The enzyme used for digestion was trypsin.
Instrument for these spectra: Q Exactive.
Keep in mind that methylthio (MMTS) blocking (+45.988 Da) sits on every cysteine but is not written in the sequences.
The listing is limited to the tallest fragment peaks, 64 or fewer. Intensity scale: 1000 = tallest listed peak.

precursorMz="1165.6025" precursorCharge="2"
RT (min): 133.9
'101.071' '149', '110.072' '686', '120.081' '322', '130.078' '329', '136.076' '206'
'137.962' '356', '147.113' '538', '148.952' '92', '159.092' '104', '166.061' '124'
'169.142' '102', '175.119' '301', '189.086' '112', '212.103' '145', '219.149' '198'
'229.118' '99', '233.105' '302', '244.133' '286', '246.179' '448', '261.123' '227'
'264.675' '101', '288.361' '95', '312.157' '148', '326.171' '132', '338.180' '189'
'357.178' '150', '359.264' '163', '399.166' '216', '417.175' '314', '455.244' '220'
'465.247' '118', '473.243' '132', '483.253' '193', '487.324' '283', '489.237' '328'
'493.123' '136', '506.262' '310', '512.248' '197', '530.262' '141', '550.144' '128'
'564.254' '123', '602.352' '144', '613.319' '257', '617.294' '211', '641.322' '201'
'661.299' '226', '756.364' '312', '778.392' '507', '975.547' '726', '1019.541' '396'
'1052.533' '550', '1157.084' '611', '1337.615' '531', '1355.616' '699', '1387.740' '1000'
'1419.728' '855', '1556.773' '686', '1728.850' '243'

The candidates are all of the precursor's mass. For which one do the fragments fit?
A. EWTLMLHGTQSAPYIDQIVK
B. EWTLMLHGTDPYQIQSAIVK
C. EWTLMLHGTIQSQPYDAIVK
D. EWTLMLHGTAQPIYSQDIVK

A
b and y ion matches: 12 for A, 7 for B, 7 for C and 9 for D.

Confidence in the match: 90%
Peak annotations:
| m/z | ion |
|---|---|
| 147.113 | y1 |
| 246.179 | y2 |
| 359.264 | y3 |
| 487.324 | y4 |
| 602.352 | y5 |
| 975.547 | y8 |
| 1419.728 | y13 |
| 417.175 | b3 |
| 530.262 | b4 |
| 661.299 | b5 |
| 1355.616 | b12 |
| 1728.850 | b15 |
| 399.166 | b3-H2O |
| 512.248 | b4-H2O |
| 756.364 | b6-H2O |
| 1337.615 | b12-H2O |
| 1157.084 | p-NH3 2+ |
| 229.118 | ID internal |
| 261.123 | PY internal |
| 357.178 | IDQ internal |
| 617.294 | PYIDQ internal |
| 101.071 | Imm-Q |
| 110.072 | Imm-H |
| 136.076 | Imm-Y |
| 159.092 | Imm-W |